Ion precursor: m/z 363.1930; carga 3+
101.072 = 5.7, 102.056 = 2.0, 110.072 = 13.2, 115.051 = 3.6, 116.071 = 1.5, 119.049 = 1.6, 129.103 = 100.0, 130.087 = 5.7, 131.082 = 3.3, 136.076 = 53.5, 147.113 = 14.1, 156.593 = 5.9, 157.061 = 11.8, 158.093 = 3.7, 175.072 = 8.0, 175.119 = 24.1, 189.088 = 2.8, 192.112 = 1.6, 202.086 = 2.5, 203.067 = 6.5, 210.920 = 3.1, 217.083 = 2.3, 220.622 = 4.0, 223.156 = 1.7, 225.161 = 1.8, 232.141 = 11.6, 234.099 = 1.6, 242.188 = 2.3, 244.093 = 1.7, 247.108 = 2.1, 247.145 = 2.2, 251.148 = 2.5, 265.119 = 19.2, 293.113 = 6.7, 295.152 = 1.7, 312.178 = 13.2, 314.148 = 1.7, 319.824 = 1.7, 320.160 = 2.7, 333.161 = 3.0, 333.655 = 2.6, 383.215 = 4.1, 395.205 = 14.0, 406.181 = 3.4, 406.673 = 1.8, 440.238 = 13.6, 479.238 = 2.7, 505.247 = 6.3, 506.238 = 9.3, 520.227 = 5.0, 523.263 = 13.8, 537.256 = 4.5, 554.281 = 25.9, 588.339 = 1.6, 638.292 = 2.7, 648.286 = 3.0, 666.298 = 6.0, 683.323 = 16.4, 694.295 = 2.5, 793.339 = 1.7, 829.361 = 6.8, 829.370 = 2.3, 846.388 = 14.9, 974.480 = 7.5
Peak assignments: imm E (102.056); imm H (110.072); imm Y (136.076); y2 2+ (156.593); y1-NH3 (158.093); y1 (175.119); y3 2+ (192.112); y4 2+ (220.622); b2-NH3 (225.161); b2 (242.188); internal EN (244.093); internal YE-CO (265.119); internal YE (293.113); y2-NH3 (295.152); y2 (312.178); y6-H2O 2+ (333.161); y6-NH3 2+ (333.655); y3 (383.215); y4 (440.238); y5-NH3 (537.256); y5 (554.281); y6-NH3 (666.298); y6 (683.323); y7-NH3 (829.361); y7 (846.388); y8 (974.480)
Proposed peptides: {"LKYENGAHR": "almost certain"}
PTMs: none; Mass error: +0.1 ppm; Intensity explained: 49%; Bond coverage: 8 of 8; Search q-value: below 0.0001; Protein match: Peptide chain release factor 1 (prfA, P45872); Protein positions: 174-182; Organism: Bacillus subtilis; Observed mass: 1086.557 Da; Stretches of unproven order: none

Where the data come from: Origin (species): Bacillus subtilis subsp. subtilis str. 168. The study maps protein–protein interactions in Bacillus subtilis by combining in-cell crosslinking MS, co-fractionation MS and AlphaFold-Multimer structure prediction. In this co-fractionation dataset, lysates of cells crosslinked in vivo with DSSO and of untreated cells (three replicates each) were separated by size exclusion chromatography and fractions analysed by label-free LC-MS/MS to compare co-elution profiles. Sample details: strain: 168. The proteins underwent trypsin digestion. The measurements were made on Q Exactive.